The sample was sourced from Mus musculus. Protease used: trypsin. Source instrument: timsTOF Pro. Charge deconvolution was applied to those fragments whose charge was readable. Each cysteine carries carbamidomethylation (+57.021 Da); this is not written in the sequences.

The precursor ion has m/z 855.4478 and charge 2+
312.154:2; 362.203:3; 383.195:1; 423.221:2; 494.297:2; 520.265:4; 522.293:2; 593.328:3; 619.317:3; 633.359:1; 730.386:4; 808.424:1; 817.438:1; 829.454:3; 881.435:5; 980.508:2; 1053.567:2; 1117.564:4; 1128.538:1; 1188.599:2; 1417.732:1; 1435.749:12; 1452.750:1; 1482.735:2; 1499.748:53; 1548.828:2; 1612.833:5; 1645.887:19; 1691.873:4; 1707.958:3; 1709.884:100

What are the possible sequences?
PLPDVAHVTM[+15.9949]LSASQK (prob. 99%)

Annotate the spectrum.
internal-PDV (312.154) | y3 (362.203) | b4 (423.221) | a5 (494.297) | b5 (522.293) | b6 (593.328) | internal-PDVAHV (619.317) | y6 (633.359) | b7 (730.386) | y8-CH4SO (817.438) | b8 (829.454) | y8 (881.435) | y9 (980.508) | y10-CH4SO (1053.567) | y10 (1117.564) | y11 (1188.599) | y14-CH4SO (1435.749) | y14-NH3 (1482.735) | y14 (1499.748) | y15-CH4SO (1548.828) | y15 (1612.833) | parent (1709.884)

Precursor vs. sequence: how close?
By calculation the m/z is 855.4482, which means an error of -0.4 ppm.

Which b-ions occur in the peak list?
b4, b5, b6, b7 and b8.

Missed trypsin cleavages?
None were missed.

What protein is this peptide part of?
Cytochrome c oxidase subunit 4 isoform 1, mitochondrial (Cox4i1, P19783), residues 45 to 60.